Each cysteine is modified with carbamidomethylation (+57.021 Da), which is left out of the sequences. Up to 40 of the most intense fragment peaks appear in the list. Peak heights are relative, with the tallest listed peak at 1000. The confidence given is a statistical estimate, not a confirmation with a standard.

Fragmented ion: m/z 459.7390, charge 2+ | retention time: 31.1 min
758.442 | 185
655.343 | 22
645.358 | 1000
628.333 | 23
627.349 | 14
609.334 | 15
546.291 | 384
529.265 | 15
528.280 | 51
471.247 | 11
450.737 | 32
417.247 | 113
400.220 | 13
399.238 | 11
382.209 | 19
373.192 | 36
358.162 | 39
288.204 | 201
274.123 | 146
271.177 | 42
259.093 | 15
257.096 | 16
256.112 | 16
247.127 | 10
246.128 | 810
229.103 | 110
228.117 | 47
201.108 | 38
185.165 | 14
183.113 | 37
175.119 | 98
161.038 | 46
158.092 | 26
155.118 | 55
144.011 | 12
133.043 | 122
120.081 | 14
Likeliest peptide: CLVEELR [0.99]
PTMs: only the fixed ones
Molecular formula: C38H67N11O13S
Theoretical neutral mass: 917.4641 Da
Mass error: -0.7 ppm
Matched intensity: 88%
Bonds covered: 6 of 6
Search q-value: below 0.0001
Fragment ions:
y5	645.358
a2	246.128
y4	546.291
y2	288.204
y6	758.442
b2	274.123
a1	133.043
y3	417.247
y1	175.119
y4-H2O	528.280
y2-NH3	271.177
internal VEE	358.162
b3	373.192
parent-H2O^2+	450.737
y1-NH3	158.092
y5-NH3	628.333
b2-H2O	256.112
y4-NH3	529.265
internal EE	259.093
y5-H2O	627.349
y3-NH3	400.220
y3-H2O	399.238
internal LVEE	471.247

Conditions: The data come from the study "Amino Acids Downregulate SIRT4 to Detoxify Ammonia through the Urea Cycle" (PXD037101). Biological source: Mus musculus. Experimental condition: material: liver; extract: carbamyl-lysine peptide immunoenrichment. Cleaved with trypsin. Which instrument and fragmentation? Orbitrap Fusion Lumos and HCD.